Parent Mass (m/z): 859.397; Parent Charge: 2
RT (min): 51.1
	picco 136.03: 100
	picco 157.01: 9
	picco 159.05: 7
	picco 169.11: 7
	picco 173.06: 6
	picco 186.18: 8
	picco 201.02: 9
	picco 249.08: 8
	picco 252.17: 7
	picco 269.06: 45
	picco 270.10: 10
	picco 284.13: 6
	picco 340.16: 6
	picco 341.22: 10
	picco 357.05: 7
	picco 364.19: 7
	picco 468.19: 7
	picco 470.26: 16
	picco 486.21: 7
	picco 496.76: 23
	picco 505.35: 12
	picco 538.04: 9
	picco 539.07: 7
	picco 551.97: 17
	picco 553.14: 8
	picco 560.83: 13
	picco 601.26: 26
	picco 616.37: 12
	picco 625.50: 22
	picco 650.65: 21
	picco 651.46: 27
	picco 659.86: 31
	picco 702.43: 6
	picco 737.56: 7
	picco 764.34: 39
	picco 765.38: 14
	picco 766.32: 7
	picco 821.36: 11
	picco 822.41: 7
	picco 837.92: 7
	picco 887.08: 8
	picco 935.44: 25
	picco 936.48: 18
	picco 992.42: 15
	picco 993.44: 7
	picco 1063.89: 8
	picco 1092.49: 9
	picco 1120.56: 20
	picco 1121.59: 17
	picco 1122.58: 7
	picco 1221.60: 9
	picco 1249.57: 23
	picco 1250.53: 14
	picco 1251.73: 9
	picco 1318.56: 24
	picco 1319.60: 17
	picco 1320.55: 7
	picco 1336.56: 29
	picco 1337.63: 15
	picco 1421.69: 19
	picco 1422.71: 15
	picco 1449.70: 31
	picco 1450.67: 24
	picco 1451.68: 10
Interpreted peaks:
269.06 → y2
341.22 → b3
470.26 → b4
601.26 → b5
764.34 → b6
821.36 → b7
935.44 → b8
468.19 → b8²⁺
992.42 → b9
496.76 → b9²⁺
1120.56 → b10
560.83 → b10²⁺
1249.57 → b11
625.50 → b11²⁺
1336.56 → b12
1449.70 → b13
364.19 → y3-H2O
252.17 → b2-H2O
1318.56 → b12-H2O
659.86 → b12-H2O²⁺
1092.49 → a10
1421.69 → a13
136.03 → immonium Y
765.38 → b6 13C
822.41 → b7 13C
936.48 → b8 13C
993.44 → b9 13C
1121.59 → b10 13C
1250.53 → b11 13C
1337.63 → b12 13C
1450.67 → b13 13C
Assignment: RLAEMYGNGQESLYS - firm, 99%
Molecular formula: C73H112N20O26S | Neutral mass: 1716.779 Da | Order taken from the database: R1-A3, Y14-S15

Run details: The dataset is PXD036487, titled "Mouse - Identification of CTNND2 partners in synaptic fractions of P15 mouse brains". Material from Mus musculus was analysed. The study seeks binding partners of the synaptic protein CTNND2 (delta-catenin) in developing synapses. Synaptic membrane fractions from postnatal day 15 mouse brains were immunoprecipitated with an anti-CTNND2 antibody or control rabbit IgG, and the bound proteins were identified by LC-MS/MS. Conditions of this sample: strain: Swiss; material: brain synaptic membrane fraction; time: postnatal day 15. The proteins were cleaved with trypsin. The mass spectrometer used was Orbitrap Fusion, with HCD as the fragmentation method. Fragment masses are of low resolution, good to about 0.5 m/z.